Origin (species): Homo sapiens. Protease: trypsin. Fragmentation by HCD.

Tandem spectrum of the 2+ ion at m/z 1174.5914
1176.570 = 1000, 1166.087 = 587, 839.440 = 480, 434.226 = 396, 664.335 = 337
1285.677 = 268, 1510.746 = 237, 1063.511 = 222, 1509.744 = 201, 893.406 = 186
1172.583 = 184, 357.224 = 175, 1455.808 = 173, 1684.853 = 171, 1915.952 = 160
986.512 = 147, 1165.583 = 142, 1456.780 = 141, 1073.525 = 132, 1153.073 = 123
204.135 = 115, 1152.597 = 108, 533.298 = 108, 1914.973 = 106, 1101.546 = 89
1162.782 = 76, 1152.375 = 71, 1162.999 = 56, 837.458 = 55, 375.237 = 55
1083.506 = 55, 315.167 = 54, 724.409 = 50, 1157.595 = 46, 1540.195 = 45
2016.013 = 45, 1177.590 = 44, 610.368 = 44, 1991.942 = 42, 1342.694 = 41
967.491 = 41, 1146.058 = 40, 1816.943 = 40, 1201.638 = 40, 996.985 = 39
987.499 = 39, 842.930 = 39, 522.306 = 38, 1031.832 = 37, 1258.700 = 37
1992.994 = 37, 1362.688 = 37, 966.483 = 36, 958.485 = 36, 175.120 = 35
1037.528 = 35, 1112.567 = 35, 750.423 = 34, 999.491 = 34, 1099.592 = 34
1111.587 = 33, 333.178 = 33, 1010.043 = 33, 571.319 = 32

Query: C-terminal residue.
Lysine, written K.

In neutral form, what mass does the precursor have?
2347.168 Da, from (m/z − 1.00728) × 2.

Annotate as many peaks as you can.
204.135  y2
315.167  y3-H2O
333.178  y3
357.224  b3
434.226  y4
533.298  y5
610.368  b6
664.335  y6
724.409  b7
839.440  b8
842.930  b15++
893.406  y8
986.512  b9
999.491  b18-H2O++
1063.511  y10
1101.546  b20++
1165.583  precursor-H2O++
1166.087  precursor-NH3++
1172.583  b10
1285.677  b11
1342.694  b12
1362.688  y12
1509.744  y13
1510.746  y13 isotope
1684.853  b15
1914.973  b17
1991.942  y18
2016.013  b18

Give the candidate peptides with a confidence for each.
RSLPGVNDFWLGINDMVTEGK (very strong, 99%)

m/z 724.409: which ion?
The peak at m/z 724.409 comes from b7, that is, the first 7 residues (RSLPGVN), charge 1+.

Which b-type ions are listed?
b3, b6, b7, b8, b9, b10, b11, b12, b15, b17, b18 and b20.

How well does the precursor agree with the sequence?
The m/z should be 1174.5888 in theory, so the error is +2.2 ppm.

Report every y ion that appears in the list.
y2, y3, y4, y5, y6, y8, y10, y12, y13 and y18.